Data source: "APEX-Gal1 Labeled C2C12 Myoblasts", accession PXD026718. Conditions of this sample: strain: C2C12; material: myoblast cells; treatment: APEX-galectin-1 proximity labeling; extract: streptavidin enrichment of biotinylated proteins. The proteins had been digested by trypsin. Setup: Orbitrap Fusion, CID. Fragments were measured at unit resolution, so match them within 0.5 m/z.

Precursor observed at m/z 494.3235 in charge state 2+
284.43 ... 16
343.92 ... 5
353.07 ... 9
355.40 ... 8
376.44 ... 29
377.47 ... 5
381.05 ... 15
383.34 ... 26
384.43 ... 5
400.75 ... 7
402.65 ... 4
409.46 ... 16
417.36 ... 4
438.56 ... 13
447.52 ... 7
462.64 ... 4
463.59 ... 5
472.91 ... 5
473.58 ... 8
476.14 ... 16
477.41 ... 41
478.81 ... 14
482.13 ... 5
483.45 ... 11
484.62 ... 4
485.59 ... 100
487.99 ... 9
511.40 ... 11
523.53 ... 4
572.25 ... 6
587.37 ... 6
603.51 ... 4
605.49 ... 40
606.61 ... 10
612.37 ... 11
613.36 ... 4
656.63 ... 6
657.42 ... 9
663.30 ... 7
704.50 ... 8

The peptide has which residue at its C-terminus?
Lysine, i.e. K.

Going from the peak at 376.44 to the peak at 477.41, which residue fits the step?
Gap: 100.97 | Match: threonine (T) | Residue mass: 101.05

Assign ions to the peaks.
{"376.44": "y(1)", "477.41": "y(2)", "605.49": "y(3)", "704.50": "y(4)", "353.07": "y(4)²⁺", "409.46": "y(5)²⁺", "383.34": "b(4)", "511.40": "b(5)", "612.37": "b(6)", "587.37": "y(3)-H2O", "483.45": "a(5)", "485.59": "parent-H2O²⁺", "377.47": "y(1) iso1", "384.43": "b(4) iso1", "606.61": "y(3) iso1", "613.36": "b(6) iso1"}

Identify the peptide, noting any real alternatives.
GILVQTK(tmt) 0.98